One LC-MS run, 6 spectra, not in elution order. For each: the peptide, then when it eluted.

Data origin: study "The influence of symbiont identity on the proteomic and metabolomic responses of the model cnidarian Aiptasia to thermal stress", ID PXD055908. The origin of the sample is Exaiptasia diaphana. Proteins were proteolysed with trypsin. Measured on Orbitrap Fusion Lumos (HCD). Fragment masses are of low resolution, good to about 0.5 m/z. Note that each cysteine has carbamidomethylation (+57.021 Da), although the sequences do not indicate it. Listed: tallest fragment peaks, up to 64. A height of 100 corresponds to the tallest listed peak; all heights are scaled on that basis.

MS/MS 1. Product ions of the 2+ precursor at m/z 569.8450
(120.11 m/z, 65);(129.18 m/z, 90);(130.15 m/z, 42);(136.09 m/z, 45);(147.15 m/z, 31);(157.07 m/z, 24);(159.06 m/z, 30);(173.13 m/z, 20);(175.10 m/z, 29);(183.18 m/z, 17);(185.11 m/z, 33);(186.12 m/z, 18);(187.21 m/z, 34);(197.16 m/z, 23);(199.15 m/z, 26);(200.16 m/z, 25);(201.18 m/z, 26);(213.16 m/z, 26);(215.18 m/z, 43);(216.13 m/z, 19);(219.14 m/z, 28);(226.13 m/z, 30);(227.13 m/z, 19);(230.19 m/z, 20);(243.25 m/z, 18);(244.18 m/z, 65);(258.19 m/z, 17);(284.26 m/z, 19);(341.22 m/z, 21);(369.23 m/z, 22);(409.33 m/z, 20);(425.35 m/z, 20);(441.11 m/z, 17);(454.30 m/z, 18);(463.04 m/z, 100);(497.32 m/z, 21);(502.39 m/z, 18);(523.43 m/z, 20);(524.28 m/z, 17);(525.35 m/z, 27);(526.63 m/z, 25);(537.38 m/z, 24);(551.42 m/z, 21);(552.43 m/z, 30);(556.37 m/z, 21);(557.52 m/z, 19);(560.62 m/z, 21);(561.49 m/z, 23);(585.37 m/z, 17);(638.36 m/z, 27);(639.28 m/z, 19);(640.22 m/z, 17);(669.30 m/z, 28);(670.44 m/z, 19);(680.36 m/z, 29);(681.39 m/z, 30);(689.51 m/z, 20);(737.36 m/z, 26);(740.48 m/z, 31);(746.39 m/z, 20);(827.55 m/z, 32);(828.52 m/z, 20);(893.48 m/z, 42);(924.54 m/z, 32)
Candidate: LTPSAIAQIPK [0.99]
What each peak is: 129.18 y1-H2O | 147.15 y1 | 187.21 a2 | 197.16 b2-H2O | 215.18 b2 | 226.13 y2-H2O | 244.18 y2 | 284.26 a3 | 463.04 y9++ | 556.37 y5 | 669.30 y6 | 740.48 y7 | 827.55 y8 | 828.52 y8 iso1 | 924.54 y9
Elution time: 39.1 minutes

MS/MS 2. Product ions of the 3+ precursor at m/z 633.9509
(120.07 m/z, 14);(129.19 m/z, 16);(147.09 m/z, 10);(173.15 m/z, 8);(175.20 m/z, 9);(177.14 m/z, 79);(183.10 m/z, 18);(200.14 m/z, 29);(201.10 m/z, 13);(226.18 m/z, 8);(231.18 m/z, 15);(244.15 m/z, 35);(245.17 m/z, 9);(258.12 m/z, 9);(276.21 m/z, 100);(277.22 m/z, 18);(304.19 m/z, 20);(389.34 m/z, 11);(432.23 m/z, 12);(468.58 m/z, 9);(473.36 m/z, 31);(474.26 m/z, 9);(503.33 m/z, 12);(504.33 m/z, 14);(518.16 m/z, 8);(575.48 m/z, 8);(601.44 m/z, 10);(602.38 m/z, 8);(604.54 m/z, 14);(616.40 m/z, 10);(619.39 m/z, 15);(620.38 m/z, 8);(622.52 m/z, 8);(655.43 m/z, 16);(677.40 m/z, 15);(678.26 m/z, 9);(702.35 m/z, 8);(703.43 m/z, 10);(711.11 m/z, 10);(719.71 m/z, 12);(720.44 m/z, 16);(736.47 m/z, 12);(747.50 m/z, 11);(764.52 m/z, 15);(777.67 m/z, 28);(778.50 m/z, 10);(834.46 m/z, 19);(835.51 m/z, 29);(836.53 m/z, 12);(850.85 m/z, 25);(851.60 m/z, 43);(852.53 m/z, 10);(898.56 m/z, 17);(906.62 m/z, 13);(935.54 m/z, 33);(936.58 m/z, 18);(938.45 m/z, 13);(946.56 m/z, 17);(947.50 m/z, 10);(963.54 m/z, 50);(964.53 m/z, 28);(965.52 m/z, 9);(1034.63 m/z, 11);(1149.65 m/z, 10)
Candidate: AQFDECDVTSKDDLTR [0.99]
What each peak is: 120.07 immonium F | 175.20 y1 | 183.10 b2-NH3 | 200.14 b2 | 276.21 y2 | 389.34 y3 | 468.58 y8++ | 504.33 y4 | 518.16 y9++ | 575.48 y10++ | 619.39 y5 | 655.43 y11++ | 747.50 y6 or b13-H2O++ | 777.67 y13++ | 834.46 y7 | 850.85 y14++ | 935.54 y8 | 936.58 y8 iso1 | 1034.63 y9 | 1149.65 y10
Elution time: 32.3 minutes

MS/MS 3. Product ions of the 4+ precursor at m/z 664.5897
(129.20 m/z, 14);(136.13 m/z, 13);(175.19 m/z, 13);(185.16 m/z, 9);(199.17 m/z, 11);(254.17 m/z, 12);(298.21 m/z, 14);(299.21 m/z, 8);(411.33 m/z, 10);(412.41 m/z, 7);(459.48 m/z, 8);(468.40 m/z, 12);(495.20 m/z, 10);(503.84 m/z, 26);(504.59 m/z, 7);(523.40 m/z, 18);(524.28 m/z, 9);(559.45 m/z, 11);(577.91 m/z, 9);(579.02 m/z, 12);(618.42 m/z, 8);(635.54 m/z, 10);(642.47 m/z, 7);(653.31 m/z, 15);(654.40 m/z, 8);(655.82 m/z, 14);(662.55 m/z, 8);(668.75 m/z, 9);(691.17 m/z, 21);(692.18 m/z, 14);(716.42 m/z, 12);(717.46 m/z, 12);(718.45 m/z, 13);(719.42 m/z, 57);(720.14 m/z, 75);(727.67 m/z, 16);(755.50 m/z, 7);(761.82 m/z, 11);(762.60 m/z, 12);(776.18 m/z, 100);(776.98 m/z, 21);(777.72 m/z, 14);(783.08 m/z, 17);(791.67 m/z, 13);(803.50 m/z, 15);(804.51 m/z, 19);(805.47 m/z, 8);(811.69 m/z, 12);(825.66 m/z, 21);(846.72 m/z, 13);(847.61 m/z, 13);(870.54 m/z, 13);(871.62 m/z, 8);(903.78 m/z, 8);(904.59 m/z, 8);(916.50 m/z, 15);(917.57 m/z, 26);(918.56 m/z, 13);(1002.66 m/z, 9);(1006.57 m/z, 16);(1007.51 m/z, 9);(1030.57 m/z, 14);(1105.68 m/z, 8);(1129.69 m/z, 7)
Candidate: ASSGNHVPANAVIGGYDNGRPLYVAR [0.99]
What each peak is: 136.13 immonium Y | 175.19 y1 | 411.33 b9++ | 468.40 b10++ | 503.84 b11++ | 523.40 y9++ | 653.31 b7 | 654.40 b7 iso1 | 662.55 y11++ or y19-H2O+++ | 691.17 y12++ | 718.45 y6 | 719.42 y13++ | 776.18 y14++ | 803.50 b9-H2O | 825.66 y15++ | 1006.57 b11 | 1007.51 b11 iso1 | 1105.68 b12
Elution time: 38.6 minutes

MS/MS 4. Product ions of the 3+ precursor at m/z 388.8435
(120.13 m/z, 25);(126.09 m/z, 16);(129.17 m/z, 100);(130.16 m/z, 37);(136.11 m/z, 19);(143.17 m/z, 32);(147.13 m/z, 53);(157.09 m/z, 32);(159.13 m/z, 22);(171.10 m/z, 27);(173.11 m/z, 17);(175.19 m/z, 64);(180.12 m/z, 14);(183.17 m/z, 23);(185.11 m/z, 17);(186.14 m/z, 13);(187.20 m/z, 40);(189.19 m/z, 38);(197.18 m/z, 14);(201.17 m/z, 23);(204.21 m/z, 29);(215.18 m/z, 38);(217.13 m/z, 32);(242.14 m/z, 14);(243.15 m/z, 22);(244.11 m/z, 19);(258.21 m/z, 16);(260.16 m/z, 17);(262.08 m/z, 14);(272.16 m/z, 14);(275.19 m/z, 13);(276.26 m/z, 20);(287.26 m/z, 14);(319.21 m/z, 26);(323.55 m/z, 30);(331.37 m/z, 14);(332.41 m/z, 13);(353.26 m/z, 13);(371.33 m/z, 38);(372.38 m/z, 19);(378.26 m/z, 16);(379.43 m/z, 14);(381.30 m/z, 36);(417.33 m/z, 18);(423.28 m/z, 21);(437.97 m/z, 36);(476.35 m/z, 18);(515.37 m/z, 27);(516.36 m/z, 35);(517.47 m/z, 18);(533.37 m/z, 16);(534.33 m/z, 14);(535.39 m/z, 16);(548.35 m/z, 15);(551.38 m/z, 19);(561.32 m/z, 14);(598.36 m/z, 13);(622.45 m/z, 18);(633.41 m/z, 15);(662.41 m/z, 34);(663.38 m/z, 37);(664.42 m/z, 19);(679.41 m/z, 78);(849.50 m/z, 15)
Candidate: SEVSEFDHSK [0.98]
What each peak is: 120.13 immonium F | 129.17 y1-H2O | 147.13 y1 | 189.19 a2 | 217.13 b2 | 331.37 b6-H2O++ | 353.26 y3-H2O | 371.33 y3 | 633.41 y5 | 679.41 b6 | 849.50 y7
Elution time: 15.0 minutes

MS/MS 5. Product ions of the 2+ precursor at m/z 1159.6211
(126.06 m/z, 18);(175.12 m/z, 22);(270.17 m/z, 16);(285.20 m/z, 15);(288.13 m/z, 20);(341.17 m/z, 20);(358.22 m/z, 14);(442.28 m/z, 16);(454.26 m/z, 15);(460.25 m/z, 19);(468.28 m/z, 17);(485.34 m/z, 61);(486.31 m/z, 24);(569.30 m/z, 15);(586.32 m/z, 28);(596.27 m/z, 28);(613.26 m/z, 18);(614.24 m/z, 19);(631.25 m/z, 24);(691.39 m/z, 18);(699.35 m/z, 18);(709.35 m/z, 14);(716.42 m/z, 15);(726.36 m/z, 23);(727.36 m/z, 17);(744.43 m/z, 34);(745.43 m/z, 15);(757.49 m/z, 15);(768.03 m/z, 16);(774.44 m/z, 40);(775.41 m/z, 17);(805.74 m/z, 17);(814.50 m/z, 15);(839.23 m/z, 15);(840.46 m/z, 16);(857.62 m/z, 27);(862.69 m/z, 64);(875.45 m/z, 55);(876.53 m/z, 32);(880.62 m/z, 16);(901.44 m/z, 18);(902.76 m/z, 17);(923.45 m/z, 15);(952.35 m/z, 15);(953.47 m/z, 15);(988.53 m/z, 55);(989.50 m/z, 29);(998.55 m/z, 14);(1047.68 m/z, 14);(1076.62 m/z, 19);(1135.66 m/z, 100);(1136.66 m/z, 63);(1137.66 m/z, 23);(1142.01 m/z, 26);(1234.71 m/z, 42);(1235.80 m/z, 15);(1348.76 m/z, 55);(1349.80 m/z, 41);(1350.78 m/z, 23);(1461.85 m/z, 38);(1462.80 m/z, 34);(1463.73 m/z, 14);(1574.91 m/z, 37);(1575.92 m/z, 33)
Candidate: ADTATGNILLNVFLTSTTPVNR [0.99]
What each peak is: 175.12 y1 | 270.17 b3-H2O | 288.13 b3 | 341.17 b4-H2O | 442.28 b5-H2O | 460.25 b5 | 468.28 y4-NH3 | 485.34 y4 | 486.31 y4 iso1 | 569.30 y5-NH3 | 586.32 y5 | 613.26 b7-H2O | 614.24 b7-NH3 | 631.25 b7 | 716.42 a8 | 726.36 b8-H2O | 744.43 b8 | 745.43 b8 iso1 | 757.49 y7-NH3 | 774.44 y7 | 775.41 y7 iso1 | 840.46 b9-NH3 | 875.45 y8 | 876.53 y8 iso1 | 901.44 y16++ | 988.53 y9 | 989.50 y9 iso1 | 1135.66 y10 | 1136.66 y10 iso1 | 1234.71 y11 | 1235.80 y11 iso1 | 1348.76 y12 | 1349.80 y12 iso1 | 1461.85 y13 | 1462.80 y13 iso1 | 1574.91 y14 | 1575.92 y14 iso1
Elution time: 80.6 minutes

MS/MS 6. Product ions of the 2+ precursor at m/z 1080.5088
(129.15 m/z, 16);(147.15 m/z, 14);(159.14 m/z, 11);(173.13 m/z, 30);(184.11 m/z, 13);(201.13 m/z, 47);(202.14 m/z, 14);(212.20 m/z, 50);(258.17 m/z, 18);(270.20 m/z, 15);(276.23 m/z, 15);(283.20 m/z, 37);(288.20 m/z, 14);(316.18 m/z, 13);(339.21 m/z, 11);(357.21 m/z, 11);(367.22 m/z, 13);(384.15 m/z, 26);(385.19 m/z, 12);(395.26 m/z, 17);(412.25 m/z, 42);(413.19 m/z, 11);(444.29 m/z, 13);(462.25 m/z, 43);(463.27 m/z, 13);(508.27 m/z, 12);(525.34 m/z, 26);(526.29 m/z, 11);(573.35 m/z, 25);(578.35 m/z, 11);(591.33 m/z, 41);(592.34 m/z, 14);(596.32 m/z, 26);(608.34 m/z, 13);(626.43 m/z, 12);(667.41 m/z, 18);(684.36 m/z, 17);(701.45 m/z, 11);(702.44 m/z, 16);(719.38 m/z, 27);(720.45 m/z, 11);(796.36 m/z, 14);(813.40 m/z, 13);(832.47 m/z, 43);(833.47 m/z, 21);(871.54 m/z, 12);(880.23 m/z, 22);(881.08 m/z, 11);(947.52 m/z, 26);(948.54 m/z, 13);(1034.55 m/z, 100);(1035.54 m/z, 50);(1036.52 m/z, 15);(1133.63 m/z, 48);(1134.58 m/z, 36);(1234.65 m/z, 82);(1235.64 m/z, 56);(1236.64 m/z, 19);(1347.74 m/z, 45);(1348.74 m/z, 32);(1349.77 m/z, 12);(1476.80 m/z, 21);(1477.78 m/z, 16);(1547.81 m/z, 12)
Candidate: AESNPNAELTVSDLQEWEK [0.99]
What each peak is: 129.15 y1-H2O | 147.15 y1 | 159.14 immonium W | 173.13 a2 | 184.11 b2-NH3 | 201.13 b2 | 258.17 y2-H2O | 270.20 b3-H2O | 276.23 y2 | 288.20 b3 | 384.15 b4-H2O | 444.29 y3-H2O | 462.25 y3 | 463.27 y3 iso1 | 573.35 y4-H2O | 591.33 y4 | 592.34 y4 iso1 | 596.32 b6-NH3 | 667.41 b7-NH3 | 684.36 b7 | 701.45 y5-H2O | 702.44 y5-NH3 | 719.38 y5 | 720.45 y5 iso1 | 796.36 b8-NH3 | 813.40 b8 | 832.47 y6 | 833.47 y6 iso1 | 880.23 y15++ | 947.52 y7 | 948.54 y7 iso1 | 1034.55 y8 | 1035.54 y8 iso1 | 1133.63 y9 | 1134.58 y9 iso1 | 1234.65 y10 | 1235.64 y10 iso1 | 1347.74 y11 | 1348.74 y11 iso1 | 1476.80 y12 | 1477.78 y12 iso1 | 1547.81 y13
Elution time: 58.7 minutes